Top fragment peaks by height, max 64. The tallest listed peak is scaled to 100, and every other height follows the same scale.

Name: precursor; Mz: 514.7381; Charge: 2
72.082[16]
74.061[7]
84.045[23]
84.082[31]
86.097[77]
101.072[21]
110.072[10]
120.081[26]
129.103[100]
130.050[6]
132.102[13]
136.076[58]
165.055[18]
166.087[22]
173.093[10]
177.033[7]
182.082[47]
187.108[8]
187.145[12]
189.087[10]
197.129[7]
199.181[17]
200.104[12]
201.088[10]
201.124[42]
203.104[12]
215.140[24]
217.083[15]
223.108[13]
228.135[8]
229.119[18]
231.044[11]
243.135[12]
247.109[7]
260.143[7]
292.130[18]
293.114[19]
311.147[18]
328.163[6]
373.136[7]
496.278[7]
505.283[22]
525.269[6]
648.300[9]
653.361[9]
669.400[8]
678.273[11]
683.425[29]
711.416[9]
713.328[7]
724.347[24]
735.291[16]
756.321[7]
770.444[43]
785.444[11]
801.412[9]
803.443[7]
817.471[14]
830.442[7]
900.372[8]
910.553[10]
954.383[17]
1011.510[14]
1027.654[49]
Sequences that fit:
* DLYQGAAQY (good, 90%)
PTMs: none
Molecular formula: C46H65N11O16
Theoretical neutral mass: 1027.4611 Da
Precursor mass error: +0.6 ppm
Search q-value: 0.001
Species: Homo sapiens
Peak labels: imm(L/I) (86.097); imm(Y) (136.076); y1 (182.082); a2 (201.124); imm(Q-NH3) (84.045); imm(Q) (101.072); y2-NH3 (293.114); b2 (229.119); y2-H2O (292.130); internal-GAA (200.104); b6 (648.300); internal-QGAA (328.163)

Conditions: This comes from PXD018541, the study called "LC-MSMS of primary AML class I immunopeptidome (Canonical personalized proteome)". Organism: Homo sapiens. Sample conditions: material: xenograft tumor from NSG mouse; clinical group: acute myeloid leukemia; extract: MHC class I peptides. Data were acquired on peptides that had not been treated with a protease. Measurements were performed with Q Exactive HF as the instrument.